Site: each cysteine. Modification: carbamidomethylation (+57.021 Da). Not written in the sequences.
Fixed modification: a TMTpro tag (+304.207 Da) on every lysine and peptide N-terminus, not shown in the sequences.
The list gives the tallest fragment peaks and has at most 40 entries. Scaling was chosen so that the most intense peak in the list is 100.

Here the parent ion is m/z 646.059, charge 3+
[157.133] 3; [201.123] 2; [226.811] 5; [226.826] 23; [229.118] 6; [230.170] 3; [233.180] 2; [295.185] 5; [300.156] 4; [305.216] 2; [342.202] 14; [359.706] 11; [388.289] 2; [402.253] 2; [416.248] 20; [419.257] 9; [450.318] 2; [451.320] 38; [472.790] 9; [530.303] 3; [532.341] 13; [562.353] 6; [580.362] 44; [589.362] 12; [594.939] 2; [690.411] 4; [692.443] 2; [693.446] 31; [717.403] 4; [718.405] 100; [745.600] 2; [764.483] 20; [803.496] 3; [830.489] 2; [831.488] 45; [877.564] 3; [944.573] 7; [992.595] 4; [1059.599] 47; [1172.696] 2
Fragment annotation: 718.405 [b4] | 1059.599 [b7] | 831.488 [b5] | 580.362 [y2] | 451.320 [y1] | 693.446 [y3] | 764.483 [y4] | 342.202 [internal IID] | 532.341 [b2] | 589.362 [b3] | 419.257 [b1] | 944.573 [b6] | 229.118 [internal ID] | 562.353 [y2-H2O] | 300.156 [internal IGE] | 690.411 [a4] | 992.595 [y6] | 803.496 [a5] | 877.564 [y5] | 201.123 [internal ID-CO] | 305.216 [whole tag]
Likeliest peptide: NIGEIIDIALEK
Probability: 99%
Formula: C75[13C]14H152N16[15N]4O26
Calculated mass: 1935.1538 Da
Cleavages seen: 11 of 11
Protein: site-specific DNA-methyltransferase (adenine-specific) (hsdM, Q6MH61)
Location: 92-103
Species: Bdellovibrio bacteriovorus

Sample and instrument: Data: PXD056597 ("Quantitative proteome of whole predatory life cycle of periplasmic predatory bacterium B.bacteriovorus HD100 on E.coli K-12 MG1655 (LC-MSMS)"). This sample is of Bdellovibrio bacteriovorus HD100 origin. Conditions of this sample: strain: HD100 and K-12 MG1655; material: cell pellet; genotype: wild type; medium: Ca/HEPES buffer. The protease used was trypsin. Instrument of acquisition: Orbitrap Fusion Lumos.